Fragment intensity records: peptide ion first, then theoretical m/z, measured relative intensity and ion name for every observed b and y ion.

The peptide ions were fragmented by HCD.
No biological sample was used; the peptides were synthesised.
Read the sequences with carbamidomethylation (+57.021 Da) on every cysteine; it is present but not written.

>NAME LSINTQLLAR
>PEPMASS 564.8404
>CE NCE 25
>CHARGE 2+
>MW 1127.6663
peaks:
175.12 [10] = y1
201.12 [37] = b2
246.16 [21] = y2
314.21 [5] = b3
351.22 [1] = y6^2
359.24 [17] = y3
408.24 [4] = y7^2
428.25 [8] = b4
464.78 [30] = y8^2
472.32 [23] = y4
508.30 [8] = y9^2
529.30 [4] = b5
600.38 [30] = y5
657.36 [3] = b6
701.43 [44] = y6
770.44 [2] = b7
815.47 [100] = y7
883.52 [2] = b8
928.56 [39] = y8
1015.59 [27] = y9

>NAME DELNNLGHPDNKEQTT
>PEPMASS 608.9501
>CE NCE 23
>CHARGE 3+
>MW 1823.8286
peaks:
120.07 [2] = y1
245.08 [58] = b2
358.16 [11] = b3
466.72 [4] = y8^2
472.20 [3] = b4
535.25 [3] = y9^2
563.76 [25] = y10^2
586.25 [2] = b5
620.30 [14] = y11^2
677.32 [25] = y12^2
699.33 [3] = b6
720.35 [1] = y6
734.34 [89] = y13^2
790.89 [100] = y14^2
853.39 [2] = b15^2
932.43 [6] = y8

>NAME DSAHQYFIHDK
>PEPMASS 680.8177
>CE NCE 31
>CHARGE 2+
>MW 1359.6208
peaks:
147.11 [45] = y1
262.14 [90] = y2
399.20 [91] = y3
411.16 [54] = b4
512.28 [23] = y4
539.22 [47] = b5
544.27 [100] = y8^2
550.25 [33] = b9^2
579.79 [21] = y9^2
607.76 [64] = b10^2
623.30 [39] = y10^2
659.35 [22] = y5
702.28 [40] = b6
822.41 [58] = y6
849.35 [65] = b7
950.47 [42] = y7
962.44 [67] = b8
1087.53 [12] = y8
1099.50 [37] = b9

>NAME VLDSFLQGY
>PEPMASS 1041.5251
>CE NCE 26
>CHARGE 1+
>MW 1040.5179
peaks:
182.08 [5] = y1
213.16 [6] = b2
328.19 [14] = b3
367.16 [37] = y3
415.22 [15] = b4
480.25 [41] = y4
562.29 [100] = b5
627.31 [12] = y5
675.37 [70] = b6
714.35 [6] = y6
803.43 [55] = b7
829.37 [4] = y7
860.45 [23] = b8
942.46 [1] = y8

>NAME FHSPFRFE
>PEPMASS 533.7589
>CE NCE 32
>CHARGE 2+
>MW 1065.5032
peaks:
285.13 [77] = b2
295.13 [1] = y2
372.17 [14] = b3
386.70 [2] = b6^2
460.23 [15] = b7^2
598.30 [2] = y4
695.35 [62] = y5
782.38 [100] = y6
919.46 [3] = b7

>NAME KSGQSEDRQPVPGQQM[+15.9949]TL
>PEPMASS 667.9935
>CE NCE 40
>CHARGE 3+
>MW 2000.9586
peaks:
132.10 [23] = y1
216.13 [12] = b2
233.15 [45] = y2
273.16 [2] = b3
380.18 [7] = y3
401.21 [2] = b4
444.71 [15] = b8^2
508.24 [1] = y4
508.74 [43] = b9^2
557.27 [35] = b10^2
606.80 [100] = b11^2
617.29 [4] = b6
655.33 [5] = b12^2
683.84 [18] = b13^2
693.35 [2] = y12^2
732.32 [9] = b7
747.87 [21] = b14^2
790.38 [13] = y7
811.90 [10] = b15^2
888.42 [14] = b8
1016.48 [9] = b9
1113.53 [2] = b10
1212.60 [24] = b11

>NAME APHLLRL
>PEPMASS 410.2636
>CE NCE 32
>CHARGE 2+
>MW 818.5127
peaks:
132.10 [1] = y1
169.10 [10] = b2
288.20 [10] = y2
306.16 [6] = b3
326.22 [100] = y5^2
344.72 [4] = b6^2
374.75 [38] = y6^2
401.29 [47] = y3
419.24 [1] = b4
514.37 [81] = y4
651.43 [65] = y5
748.48 [7] = y6

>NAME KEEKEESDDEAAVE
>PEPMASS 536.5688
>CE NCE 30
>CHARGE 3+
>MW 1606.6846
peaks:
148.06 [100] = y1
247.13 [31] = y2
258.14 [3] = b2
387.19 [7] = b3
488.22 [3] = b8^2
515.28 [4] = b4
545.73 [18] = b9^2
610.25 [24] = b10^2
611.26 [3] = y11^2
644.33 [4] = b5
645.77 [73] = b11^2
681.29 [51] = b12^2
730.82 [5] = b13^2
773.37 [5] = b6
860.40 [3] = b7
975.43 [5] = b8
1090.45 [3] = b9
1219.50 [2] = b10
1290.53 [2] = b11
1361.57 [6] = b12

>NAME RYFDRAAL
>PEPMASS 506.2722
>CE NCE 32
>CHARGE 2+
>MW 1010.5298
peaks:
132.10 [23] = y1
203.14 [22] = y2
320.17 [11] = b2
369.69 [61] = b5^2
405.21 [16] = b6^2
430.28 [95] = y4
440.72 [25] = b7^2
467.24 [14] = b3
545.30 [11] = y5
582.27 [100] = b4
692.37 [37] = y6
855.44 [67] = y7

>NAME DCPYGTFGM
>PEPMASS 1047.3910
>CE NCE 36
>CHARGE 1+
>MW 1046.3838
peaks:
150.06 [7] = y1
207.08 [9] = y2
276.06 [100] = b2
354.15 [27] = y3
373.12 [17] = b3
455.20 [4] = y4
512.22 [6] = y5
536.18 [14] = b4
593.20 [10] = b5
675.28 [5] = y6
694.25 [6] = b6
772.33 [41] = y7
841.32 [2] = b7

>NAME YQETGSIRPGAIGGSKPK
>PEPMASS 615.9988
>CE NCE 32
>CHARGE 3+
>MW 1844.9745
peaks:
147.11 [10] = y1
244.17 [22] = y2
292.13 [34] = b2
421.17 [6] = b3
468.23 [2] = b8^2
573.34 [5] = y6
590.86 [6] = y12^2
634.38 [5] = y13^2
662.89 [23] = y14^2
713.41 [41] = y15^2
777.93 [100] = y16^2
841.96 [6] = y17^2
911.53 [4] = y10
1032.51 [2] = b9

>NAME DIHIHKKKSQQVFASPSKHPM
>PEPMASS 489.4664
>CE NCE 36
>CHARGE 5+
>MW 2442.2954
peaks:
150.06 [18] = y1
229.12 [8] = b2
240.13 [11] = b4^2
247.11 [100] = y2
348.68 [39] = y6^2
366.18 [26] = b3
372.71 [3] = b6^2
384.17 [11] = y3
392.19 [13] = y7^2
405.90 [5] = b10^3
427.71 [3] = y8^2
448.59 [11] = b11^3
479.26 [8] = b4
481.61 [21] = b12^3
501.25 [16] = y9^2
512.26 [5] = y4
530.64 [8] = b13^3
550.78 [5] = y10^2
554.31 [11] = b14^3
599.30 [16] = y5
608.35 [8] = b10^2
672.38 [8] = b11^2
696.35 [16] = y6
721.91 [11] = b12^2
783.38 [5] = y7
795.45 [3] = b13^2
830.97 [3] = b14^2
854.42 [3] = y8

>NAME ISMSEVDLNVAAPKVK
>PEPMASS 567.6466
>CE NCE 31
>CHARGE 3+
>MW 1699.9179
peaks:
147.11 [8] = y1
201.12 [44] = b2
236.17 [2] = y4^2
246.18 [8] = y2
271.69 [1] = y5^2
307.21 [1] = y6^2
356.74 [2] = y7^2
374.28 [5] = y3
413.76 [2] = y8^2
419.20 [4] = b4
470.30 [2] = y9^2
471.33 [81] = y4
527.82 [5] = y10^2
542.37 [42] = y5
548.24 [3] = b5
577.35 [12] = y11^2
613.40 [100] = y6
641.87 [7] = y12^2
647.31 [4] = b6
685.39 [41] = y13^2
712.47 [31] = y7
750.91 [24] = y14^2
762.33 [14] = b7
794.42 [34] = y15^2
826.51 [43] = y8
875.42 [4] = b8
939.60 [16] = y9
989.46 [9] = b9
1054.63 [39] = y10
1153.69 [14] = y11
1282.74 [5] = y12
1369.77 [6] = y13

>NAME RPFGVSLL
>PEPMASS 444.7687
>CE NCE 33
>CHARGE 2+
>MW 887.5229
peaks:
132.10 [49] = y1
245.19 [14] = y2
254.16 [7] = b2
322.68 [6] = b6^2
379.22 [2] = b7^2
401.23 [4] = b3
458.25 [14] = b4
557.32 [24] = b5
644.35 [100] = b6
757.44 [49] = b7